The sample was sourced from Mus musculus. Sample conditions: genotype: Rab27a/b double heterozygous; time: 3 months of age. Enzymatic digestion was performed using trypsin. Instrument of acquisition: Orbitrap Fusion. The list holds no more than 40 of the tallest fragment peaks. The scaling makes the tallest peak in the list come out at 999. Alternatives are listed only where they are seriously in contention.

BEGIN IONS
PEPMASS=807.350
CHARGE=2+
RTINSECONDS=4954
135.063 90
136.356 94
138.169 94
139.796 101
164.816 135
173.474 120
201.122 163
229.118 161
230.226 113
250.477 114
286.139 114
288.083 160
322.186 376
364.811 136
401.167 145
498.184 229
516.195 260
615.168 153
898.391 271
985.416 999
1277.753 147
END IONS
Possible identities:
  (fo)-SLGDDISSETSGDFR (toss-up, 55%)
  S(fo)LGDDISSETSGDFR (long shot, 30%)
Observed mass: 1612.685 Da
Interpreted peaks under the best match:
| m/z | ion |
|---|---|
| 322.186 | y(2) |
| 898.391 | y(8) |
| 985.416 | y(9) |
| 229.118 | b(2) |
| 286.139 | b(3) |
| 401.167 | b(4) |
| 516.195 | b(5) |
| 498.184 | b(5)-18 |
| 201.122 | a(2) |
| 288.083 | int GDD |